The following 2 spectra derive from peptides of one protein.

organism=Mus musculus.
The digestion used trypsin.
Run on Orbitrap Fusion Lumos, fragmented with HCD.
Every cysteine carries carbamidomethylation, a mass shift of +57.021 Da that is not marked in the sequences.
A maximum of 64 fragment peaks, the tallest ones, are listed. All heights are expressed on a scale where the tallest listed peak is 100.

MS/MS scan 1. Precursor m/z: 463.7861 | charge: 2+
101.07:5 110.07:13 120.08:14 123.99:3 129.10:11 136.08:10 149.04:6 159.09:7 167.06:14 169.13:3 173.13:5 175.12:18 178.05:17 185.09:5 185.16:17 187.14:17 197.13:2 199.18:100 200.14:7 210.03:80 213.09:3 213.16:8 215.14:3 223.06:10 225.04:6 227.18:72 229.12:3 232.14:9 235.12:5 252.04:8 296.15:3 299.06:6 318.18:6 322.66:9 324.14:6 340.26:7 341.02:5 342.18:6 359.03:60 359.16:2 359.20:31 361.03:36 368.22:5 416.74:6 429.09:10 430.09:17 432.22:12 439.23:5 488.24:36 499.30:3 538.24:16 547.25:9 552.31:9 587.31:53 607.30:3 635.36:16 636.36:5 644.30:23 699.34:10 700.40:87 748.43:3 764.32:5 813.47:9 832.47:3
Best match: LLLVEPSR - secure, 99%
Fragment ions:
101.07 5 ?
110.07 13 ?
120.08 14 ?
123.99 3 ?
129.10 11 ?
136.08 10 ?
149.04 6 ?
159.09 7 ?
167.06 14 ?
169.13 3 ?
173.13 5 ?
175.12 18 y1
178.05 17 ?
185.09 5 internal PS
185.16 17 internal LV-CO
187.14 17 ?
197.13 2 ?
199.18 100 a2
200.14 7 ?
210.03 80 ?
213.09 3 ?
213.16 8 internal LV
215.14 3 ?
223.06 10 ?
225.04 6 ?
227.18 72 b2
229.12 3 internal VE
232.14 9 ?
235.12 5 ?
252.04 8 ?
296.15 3 ?
299.06 6 ?
318.18 6 ?
322.66 9 ?
324.14 6 ?
340.26 7 b3
341.02 5 ?
342.18 6 y3-NH3
359.03 60 ?
359.16 2 ?
359.20 31 y3
361.03 36 ?
368.22 5 ?
416.74 6 ?
429.09 10 ?
430.09 17 ?
432.22 12 ?
439.23 5 ?
488.24 36 y4
499.30 3 ?
538.24 16 ?
547.25 9 ?
552.31 9 ?
587.31 53 y5
607.30 3 ?
635.36 16 ?
636.36 5 ?
644.30 23 ?
699.34 10 ?
700.40 87 y6
748.43 3 ?
764.32 5 ?
813.47 9 ?
832.47 3 ?

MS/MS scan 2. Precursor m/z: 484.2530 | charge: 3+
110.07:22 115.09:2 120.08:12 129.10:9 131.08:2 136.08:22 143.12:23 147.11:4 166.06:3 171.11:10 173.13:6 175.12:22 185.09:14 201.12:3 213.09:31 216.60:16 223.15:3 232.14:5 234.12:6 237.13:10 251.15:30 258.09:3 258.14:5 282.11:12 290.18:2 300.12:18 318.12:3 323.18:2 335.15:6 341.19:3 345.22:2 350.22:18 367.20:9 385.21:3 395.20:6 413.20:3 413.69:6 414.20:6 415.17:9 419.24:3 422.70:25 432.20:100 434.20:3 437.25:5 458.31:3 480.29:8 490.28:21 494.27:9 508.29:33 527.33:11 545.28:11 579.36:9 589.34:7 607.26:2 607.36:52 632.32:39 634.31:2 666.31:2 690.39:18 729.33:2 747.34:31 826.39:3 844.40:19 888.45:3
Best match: LHVSAVPDSLPCR - secure, 99%
Fragment ions:
110.07 22 imm H
115.09 2 ?
120.08 12 ?
129.10 9 ?
131.08 2 ?
136.08 22 ?
143.12 23 internal AV-CO
147.11 4 ?
166.06 3 ?
171.11 10 internal AV
173.13 6 internal SL-CO
175.12 22 y1
185.09 14 internal PD-CO
201.12 3 internal SL
213.09 31 internal PD
216.60 16 y3^2+
223.15 3 a2
232.14 5 ?
234.12 6 ?
237.13 10 internal HV
251.15 30 b2
258.09 3 internal PC
258.14 5 internal VSA
282.11 12 internal PDS-H2O
290.18 2 ?
300.12 18 internal PDS
318.12 3 y2-NH3
323.18 2 ?
335.15 6 y2
341.19 3 ?
345.22 2 ?
350.22 18 b3
367.20 9 ?
385.21 3 ?
395.20 6 ?
413.20 3 internal PDSL
413.69 6 y7-H2O^2+
414.20 6 y7-H2O^2+ isotope
415.17 9 y3-NH3
419.24 3 b4-H2O
422.70 25 y7^2+
432.20 100 y3
434.20 3 ?
437.25 5 b4
458.31 3 ?
480.29 8 a5
490.28 21 b5-H2O
494.27 9 ?
508.29 33 b5
527.33 11 ?
545.28 11 y4
579.36 9 a6
589.34 7 ?
607.26 2 ?
607.36 52 b6
632.32 39 y5
634.31 2 ?
666.31 2 ?
690.39 18 ?
729.33 2 ?
747.34 31 y6
826.39 3 y7-H2O
844.40 19 y7
888.45 3 b9-H2O

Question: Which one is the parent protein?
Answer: Origin recognition complex subunit 1 (Orc1, Q9Z1N2).

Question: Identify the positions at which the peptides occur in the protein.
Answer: LHVSAVPDSLPCR (474-486), LLLVEPSR (810-817).

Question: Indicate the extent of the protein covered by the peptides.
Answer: The peptides include 21 of the 840 residues of the protein (2%).